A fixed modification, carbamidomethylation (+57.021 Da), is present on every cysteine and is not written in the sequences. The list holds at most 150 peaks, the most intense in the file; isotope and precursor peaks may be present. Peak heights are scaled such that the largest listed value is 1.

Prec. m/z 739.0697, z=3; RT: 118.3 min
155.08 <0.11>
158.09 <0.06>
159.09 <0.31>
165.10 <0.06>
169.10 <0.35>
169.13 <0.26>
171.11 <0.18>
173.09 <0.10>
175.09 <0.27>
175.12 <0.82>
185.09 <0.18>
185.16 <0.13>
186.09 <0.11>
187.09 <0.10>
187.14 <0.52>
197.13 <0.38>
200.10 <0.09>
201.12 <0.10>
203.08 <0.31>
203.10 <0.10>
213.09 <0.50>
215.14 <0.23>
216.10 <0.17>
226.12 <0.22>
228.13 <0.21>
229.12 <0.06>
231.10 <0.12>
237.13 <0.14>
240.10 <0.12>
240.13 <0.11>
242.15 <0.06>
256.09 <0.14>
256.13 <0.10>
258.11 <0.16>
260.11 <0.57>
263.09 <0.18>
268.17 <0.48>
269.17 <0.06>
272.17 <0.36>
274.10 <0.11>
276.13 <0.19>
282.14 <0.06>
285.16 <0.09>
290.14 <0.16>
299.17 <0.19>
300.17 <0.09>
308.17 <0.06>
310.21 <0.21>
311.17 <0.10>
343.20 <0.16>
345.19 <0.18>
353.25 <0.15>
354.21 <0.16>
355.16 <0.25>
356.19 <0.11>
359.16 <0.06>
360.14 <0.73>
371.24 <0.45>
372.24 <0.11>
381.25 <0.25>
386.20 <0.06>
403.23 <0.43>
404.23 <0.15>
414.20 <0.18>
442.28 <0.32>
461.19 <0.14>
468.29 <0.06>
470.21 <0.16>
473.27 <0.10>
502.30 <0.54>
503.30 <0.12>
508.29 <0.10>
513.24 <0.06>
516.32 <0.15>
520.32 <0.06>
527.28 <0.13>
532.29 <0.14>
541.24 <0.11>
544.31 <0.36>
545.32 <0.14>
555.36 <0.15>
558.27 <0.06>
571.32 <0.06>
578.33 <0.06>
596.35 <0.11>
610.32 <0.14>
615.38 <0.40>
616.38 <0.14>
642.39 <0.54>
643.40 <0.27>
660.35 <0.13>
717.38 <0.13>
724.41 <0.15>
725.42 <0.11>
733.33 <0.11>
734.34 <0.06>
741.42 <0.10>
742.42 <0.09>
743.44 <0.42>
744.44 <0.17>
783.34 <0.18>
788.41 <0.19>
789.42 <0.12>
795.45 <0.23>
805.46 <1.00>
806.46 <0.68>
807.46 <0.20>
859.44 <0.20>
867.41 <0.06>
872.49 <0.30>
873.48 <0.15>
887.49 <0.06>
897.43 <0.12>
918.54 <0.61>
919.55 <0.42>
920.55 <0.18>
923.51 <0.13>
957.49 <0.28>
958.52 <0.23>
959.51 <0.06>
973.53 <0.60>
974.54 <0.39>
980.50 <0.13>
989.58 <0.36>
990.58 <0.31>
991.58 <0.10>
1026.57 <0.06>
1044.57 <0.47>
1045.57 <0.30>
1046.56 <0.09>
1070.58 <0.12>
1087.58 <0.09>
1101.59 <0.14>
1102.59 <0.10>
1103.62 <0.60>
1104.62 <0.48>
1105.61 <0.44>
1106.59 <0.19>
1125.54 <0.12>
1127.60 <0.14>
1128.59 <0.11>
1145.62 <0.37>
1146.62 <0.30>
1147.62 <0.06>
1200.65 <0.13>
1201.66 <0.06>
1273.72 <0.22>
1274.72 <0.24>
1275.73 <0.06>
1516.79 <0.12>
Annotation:
175.12 y(1) +R
290.14 y(2) +D
403.23 y(3) +L
502.30 y(4) +V
615.38 y(5) +L
743.44 y(6) +Q
872.49 y(7) +E
973.53 y(8) +T
1044.57 y(9) +A
1145.62 y(10) +T
169.10 b(2) +AP
268.17 b(3) +V
381.25 b(4) +I
544.31 b(5) +Y
957.49 b(9)
1070.58 b(10) +L
158.09 y(1)-NH3
386.20 y(3)-NH3
1026.57 y(9)-H2O
1127.60 y(10)-H2O
724.41 b(7)-H2O
353.25 a(4)
516.32 a(5)
310.21 int. PVI
359.16 int. TEQ
414.20 int. PTTN
473.27 int. PVIY
527.28 int. PTTNL
269.17 b(3) 13C
503.30 y(4) 13C
545.32 b(5) 13C
616.38 y(5) 13C
744.44 y(6) 13C
873.48 y(7) 13C
974.54 y(8) 13C
1045.57 y(9) 13C
1146.62 y(10) 13C
1147.62 y(10) 13C2
What it could be:
* APVIYPTTNLTATEQLVLDR: almost certain
Elemental formula: C99H163N25O32 | Backbone bonds with an ion: 15 of 19 | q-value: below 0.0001 | Observed mass: 2214.187 Da | Order not shown by the fragments: A1-P2, P6-N9

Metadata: The study covers Alteromonas macleodii and Ruegeria pomeroyi DSS-3. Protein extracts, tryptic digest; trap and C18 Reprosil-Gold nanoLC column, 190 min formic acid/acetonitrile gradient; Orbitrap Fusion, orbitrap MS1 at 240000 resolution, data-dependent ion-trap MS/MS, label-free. The sample: strain: DSS-3; material: cells; medium: acetate. The peptides come from proteins digested with trypsin. The spectra were recorded on Orbitrap Fusion.